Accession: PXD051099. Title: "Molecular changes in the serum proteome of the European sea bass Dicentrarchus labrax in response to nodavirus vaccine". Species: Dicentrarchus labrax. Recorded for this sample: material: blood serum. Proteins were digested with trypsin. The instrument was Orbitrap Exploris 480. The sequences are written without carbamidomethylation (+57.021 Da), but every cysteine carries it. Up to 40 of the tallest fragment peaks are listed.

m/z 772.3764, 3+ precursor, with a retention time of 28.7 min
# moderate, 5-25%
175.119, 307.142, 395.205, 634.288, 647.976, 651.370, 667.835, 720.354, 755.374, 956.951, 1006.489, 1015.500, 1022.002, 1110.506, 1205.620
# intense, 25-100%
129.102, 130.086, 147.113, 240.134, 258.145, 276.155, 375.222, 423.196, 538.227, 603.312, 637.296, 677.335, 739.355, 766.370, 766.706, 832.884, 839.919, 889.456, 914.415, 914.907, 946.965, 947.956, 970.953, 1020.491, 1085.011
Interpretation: VGEHDVSKEEGPERDYLVEK
Estimated probability: 99%
Monoisotopic mass: 2314.1077 Da | Explained intensity: 84% | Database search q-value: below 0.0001 | Organism: Dicentrarchus labrax | Measured neutral mass: 2314.107 Da | Stretches of unproven order: G2-E3, S7-E9, G11-D15
Peak annotations: 147.113 y1, 276.155 y2, 375.222 y3, 651.370 y5, 1205.620 y10, 603.312 y10++, 667.835 y11++, 839.919 y14++, 889.456 y15++, 946.965 y16++, 1015.500 y17++, 677.335 y17+++, 739.355 y19+++, 423.196 b4, 538.227 b5, 637.296 b6, 1110.506 b10, 832.884 b15++, 914.415 b16++, 970.953 b17++, 1020.491 b18++, 1085.011 b19++, 130.086 y1-NH3, 1006.489 y17-H2O++, 129.102 a2, 258.145 a3, 395.205 a4, 766.370 precursor-H2O+++, 766.706 precursor-NH3+++